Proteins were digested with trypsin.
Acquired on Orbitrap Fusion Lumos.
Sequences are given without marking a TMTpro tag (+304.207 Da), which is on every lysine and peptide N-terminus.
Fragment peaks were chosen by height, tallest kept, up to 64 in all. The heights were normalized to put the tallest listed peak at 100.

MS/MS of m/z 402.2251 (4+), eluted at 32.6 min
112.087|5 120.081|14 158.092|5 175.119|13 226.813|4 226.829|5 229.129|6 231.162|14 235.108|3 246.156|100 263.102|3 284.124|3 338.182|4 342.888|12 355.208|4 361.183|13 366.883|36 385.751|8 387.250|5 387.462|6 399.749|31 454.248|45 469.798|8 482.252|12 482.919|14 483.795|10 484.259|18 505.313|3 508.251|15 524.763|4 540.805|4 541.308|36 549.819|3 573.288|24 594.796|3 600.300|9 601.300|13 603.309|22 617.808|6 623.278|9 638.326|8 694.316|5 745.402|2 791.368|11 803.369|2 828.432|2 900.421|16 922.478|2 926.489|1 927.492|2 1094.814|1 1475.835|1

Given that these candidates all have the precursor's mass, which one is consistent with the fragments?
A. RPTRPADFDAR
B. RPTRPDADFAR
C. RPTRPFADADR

A = RPTRPADFDAR. Matching the b and y ions to the spectrum gives 13 for A, 11 for B and 7 for C.

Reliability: 99%
Peaks accounted for:
175.12,y1
246.16,y2
361.18,y3
508.25,y4
623.28,y5
694.32,y6
791.37,y7
524.76,y9^2
573.29,y10^2
231.16,b1^2
549.82,b7^2
366.88,b7^3
454.25,b9^3
158.09,y1-NH3
229.13,y2-NH3
399.75,b4-NH3^2
483.80,b6-NH3^2
541.31,b7-NH3^2
235.11,int(DF-CO)
263.10,int(DF)
284.12,int(PAD)
355.21,int(PTR)
638.33,int(PTRPAD)
112.09,immonium R-NH3
120.08,immonium F